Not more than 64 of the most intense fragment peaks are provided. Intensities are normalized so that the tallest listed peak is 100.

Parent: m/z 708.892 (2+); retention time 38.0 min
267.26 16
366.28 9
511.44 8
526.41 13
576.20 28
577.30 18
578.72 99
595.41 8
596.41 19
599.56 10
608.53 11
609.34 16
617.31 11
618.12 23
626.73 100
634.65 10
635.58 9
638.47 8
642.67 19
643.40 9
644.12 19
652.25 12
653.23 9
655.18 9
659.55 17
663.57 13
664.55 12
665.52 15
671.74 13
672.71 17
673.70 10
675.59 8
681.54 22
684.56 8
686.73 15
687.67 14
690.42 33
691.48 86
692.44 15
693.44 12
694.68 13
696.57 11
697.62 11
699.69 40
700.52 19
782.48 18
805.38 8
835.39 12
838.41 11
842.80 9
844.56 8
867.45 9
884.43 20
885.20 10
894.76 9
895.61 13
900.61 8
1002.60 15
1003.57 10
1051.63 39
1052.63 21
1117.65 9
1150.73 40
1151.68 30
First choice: SIVDPNRLGVVTF
Probability correct: 99%
Modified residues: none; Share of listed intensity explained: 33%; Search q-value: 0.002; From protein: Alpha-actinin-1 (ACTN1, P12814); Precursor neutral mass: 1415.769 Da; Termini: one end was not made by the enzyme
What each peak is:
267.26 16 y2
366.28 9 y3
511.44 8 ?
526.41 13 ?
576.20 28 ?
577.30 18 ?
578.72 99 ?
595.41 8 ?
596.41 19 ?
599.56 10 ?
608.53 11 ?
609.34 16 b6-NH3
617.31 11 ?
618.12 23 ?
626.73 100 b12 2+
634.65 10 ?
635.58 9 ?
638.47 8 ?
642.67 19 ?
643.40 9 ?
644.12 19 ?
652.25 12 ?
653.23 9 ?
655.18 9 ?
659.55 17 ?
663.57 13 ?
664.55 12 ?
665.52 15 y12 2+
671.74 13 ?
672.71 17 ?
673.70 10 ?
675.59 8 ?
681.54 22 ?
684.56 8 ?
686.73 15 ?
687.67 14 ?
690.42 33 ?
691.48 86 ?
692.44 15 ?
693.44 12 ?
694.68 13 ?
696.57 11 ?
697.62 11 ?
699.69 40 precursor-H2O 2+
700.52 19 ?
782.48 18 b7
805.38 8 ?
835.39 12 ?
838.41 11 ?
842.80 9 ?
844.56 8 ?
867.45 9 ?
884.43 20 ?
885.20 10 ?
894.76 9 ?
895.61 13 b8
900.61 8 ?
1002.60 15 y9
1003.57 10 y9 isotope
1051.63 39 b10
1052.63 21 b10 isotope
1117.65 9 y10
1150.73 40 b11
1151.68 30 b11 isotope

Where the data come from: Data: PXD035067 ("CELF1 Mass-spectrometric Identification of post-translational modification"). Species of origin: Homo sapiens. Sample details: strain: MCF-10A; material: cells, GFP-CELF1 immunoprecipitate gel band; genotype: overexpression of GFP-tagged wild-type CELF1; extract: chymotrypsin digest. The protein sample was treated with chymotrypsin for digestion. Run on Orbitrap Fusion Lumos, fragmented with CID. Low-resolution MS/MS; allow 0.5 m/z on fragment masses.